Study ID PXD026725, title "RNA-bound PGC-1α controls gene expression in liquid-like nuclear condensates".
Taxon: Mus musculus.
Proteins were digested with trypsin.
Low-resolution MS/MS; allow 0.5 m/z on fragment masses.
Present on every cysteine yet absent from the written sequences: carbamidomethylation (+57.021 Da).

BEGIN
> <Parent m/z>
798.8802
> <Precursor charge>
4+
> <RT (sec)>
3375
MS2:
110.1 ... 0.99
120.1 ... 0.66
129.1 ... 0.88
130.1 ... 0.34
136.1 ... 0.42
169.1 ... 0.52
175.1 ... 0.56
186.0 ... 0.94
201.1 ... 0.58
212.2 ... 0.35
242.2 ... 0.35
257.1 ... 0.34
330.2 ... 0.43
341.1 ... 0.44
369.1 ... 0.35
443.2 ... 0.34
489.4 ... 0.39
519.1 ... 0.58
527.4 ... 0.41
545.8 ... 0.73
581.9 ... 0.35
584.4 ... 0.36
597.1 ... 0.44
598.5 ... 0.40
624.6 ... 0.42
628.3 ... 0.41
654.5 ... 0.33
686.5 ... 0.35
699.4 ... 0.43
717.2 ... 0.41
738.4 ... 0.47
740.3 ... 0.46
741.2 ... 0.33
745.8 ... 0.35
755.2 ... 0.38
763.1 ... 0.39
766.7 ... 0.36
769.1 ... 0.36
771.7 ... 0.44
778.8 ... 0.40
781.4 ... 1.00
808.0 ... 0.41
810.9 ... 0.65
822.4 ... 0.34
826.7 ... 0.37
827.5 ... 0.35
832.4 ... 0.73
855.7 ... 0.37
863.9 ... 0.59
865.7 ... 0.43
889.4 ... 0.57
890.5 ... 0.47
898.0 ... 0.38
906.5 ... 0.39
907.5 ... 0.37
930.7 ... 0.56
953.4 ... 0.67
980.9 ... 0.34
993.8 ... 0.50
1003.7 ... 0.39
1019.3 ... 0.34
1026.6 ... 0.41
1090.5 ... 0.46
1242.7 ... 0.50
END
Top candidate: ANAEELASNLKQEGHNLGLLHGDM(ox)DQSER 0.90
Modifications: oxidation on M24 | Chemical formula: C130H210N42O50S | Calculated mass: 3191.4902 Da | Explained intensity: 24% | Bond coverage: 10 of 28 | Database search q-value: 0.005 | Source protein: ATP-dependent RNA helicase DDX42 (Ddx42, Q810A7) | Observed mass: 3191.492 Da
Assignments: y1 +R = 175.1, y6 = 781.4, y8 +GD = 953.4, y9 +H = 1090.5, y16(2+) = 898.0, y18(2+) +QE = 1026.6, y22(3+) = 832.4, b2 +AN = 186.0, b3 +A = 257.1, b6 +EEL = 628.3, b7 +A = 699.4, imm H = 110.1